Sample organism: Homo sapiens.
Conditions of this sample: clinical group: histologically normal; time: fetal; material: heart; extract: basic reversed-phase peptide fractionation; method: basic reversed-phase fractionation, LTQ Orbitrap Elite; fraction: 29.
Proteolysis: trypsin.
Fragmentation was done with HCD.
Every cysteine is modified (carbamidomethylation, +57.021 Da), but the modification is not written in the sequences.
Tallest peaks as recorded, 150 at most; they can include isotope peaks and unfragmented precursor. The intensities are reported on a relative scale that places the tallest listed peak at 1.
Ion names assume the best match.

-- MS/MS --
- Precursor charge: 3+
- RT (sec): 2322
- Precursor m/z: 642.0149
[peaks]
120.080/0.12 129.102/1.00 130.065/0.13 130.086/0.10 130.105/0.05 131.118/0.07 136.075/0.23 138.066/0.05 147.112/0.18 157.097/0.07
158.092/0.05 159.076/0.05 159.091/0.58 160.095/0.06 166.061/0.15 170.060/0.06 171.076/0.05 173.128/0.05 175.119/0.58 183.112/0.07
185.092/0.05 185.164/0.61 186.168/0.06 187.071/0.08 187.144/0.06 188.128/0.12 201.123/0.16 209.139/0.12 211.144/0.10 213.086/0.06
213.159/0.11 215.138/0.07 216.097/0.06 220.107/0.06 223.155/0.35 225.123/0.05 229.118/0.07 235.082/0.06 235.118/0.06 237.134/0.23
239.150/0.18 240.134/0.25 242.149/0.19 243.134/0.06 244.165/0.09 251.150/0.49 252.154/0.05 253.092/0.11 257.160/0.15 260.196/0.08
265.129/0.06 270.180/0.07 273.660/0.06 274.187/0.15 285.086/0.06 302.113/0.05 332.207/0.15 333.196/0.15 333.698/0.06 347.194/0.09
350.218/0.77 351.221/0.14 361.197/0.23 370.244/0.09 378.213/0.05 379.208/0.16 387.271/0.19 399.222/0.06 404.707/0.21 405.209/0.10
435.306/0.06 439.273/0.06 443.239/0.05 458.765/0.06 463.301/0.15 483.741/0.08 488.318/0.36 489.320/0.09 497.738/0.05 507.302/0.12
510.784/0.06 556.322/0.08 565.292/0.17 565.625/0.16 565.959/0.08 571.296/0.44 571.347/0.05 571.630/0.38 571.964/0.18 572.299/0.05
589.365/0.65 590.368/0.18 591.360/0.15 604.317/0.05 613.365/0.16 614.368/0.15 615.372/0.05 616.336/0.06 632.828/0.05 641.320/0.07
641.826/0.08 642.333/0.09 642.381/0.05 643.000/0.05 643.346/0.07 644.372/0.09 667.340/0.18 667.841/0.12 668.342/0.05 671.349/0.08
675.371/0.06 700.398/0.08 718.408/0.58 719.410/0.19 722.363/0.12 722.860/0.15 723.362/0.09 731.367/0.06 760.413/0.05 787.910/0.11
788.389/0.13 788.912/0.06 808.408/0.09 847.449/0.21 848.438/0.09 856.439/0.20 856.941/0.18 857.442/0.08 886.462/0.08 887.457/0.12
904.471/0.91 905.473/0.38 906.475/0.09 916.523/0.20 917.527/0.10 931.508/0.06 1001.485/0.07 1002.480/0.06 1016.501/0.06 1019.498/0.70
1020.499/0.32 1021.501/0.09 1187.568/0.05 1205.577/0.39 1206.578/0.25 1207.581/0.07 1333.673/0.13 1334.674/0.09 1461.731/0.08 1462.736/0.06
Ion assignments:
175.119  y1 +R
274.187  y2 +V
387.271  y3 +L
488.318  y4 +T
589.365  y5 +T
718.408  y6 +E
847.449  y7 +Q(+0.98)
904.471  y8 +G
1019.498  y9 +D
1205.577  y10 +W
1333.673  y11 +K
667.340  y11++
1461.731  y12 +Q
731.367  y12++
787.910  y13++ +L
856.439  y14++ +H
571.296  y14+++
604.317  y15+++ +V
213.159  b2 +LV
350.218  b3 +H
463.301  b4 +L
591.360  b5 +Q
510.784  b8++ +KWD
158.092  y1-NH3
257.160  y2-NH3
370.244  y3-NH3
700.398  y6-H2O
886.462  y8-H2O
1001.485  y9-H2O
1187.568  y10-H2O
722.363  y12-H2O++
722.860  y12-NH3++
332.207  b3-H2O
185.164  a2
435.306  a4
159.076  internal GQ(+0.98)-CO
187.071  internal GQ(+0.98)
187.144  internal TL-CO
209.139  internal VH-CO
215.138  internal TL
223.155  internal HL-CO
237.134  internal VH
242.149  internal LQ
251.150  internal HL
302.113  internal WD
379.208  internal HLQ
443.239  internal QKW
507.302  internal HLQK
556.322  internal LQKW
159.091  immonium W
160.095  immonium W iso1
186.168  a2 iso1
252.154  internal HL iso1
351.221  b3 iso1
489.320  y4 iso1
571.630  y14+++ iso1
571.964  y14+++ iso2
572.299  y14+++ iso3
590.368  y5 iso1
667.841  y11++ iso1
668.342  y11++ iso2
719.410  y6 iso1
723.362  y12-NH3++ iso1
856.941  y14++ iso1
857.442  y14++ iso2
905.473  y8 iso1
906.475  y8 iso2
1002.480  y9-H2O iso1
1020.499  y9 iso1
1021.501  y9 iso2
1206.578  y10 iso1
1207.581  y10 iso2
1334.674  y11 iso1
1462.736  y12 iso1
Sequences that fit:
- LVHLQKWDGQ(+0.98)ETTLVR [99%]
Chemical formula: C86H138N24O26
Calculated mass: 1923.0214 Da
Error: +0.8 ppm
Intensity explained: 65%
Bond coverage: 15 of 15
Protein's organism: Homo sapiens
Residues the ladder does not order: none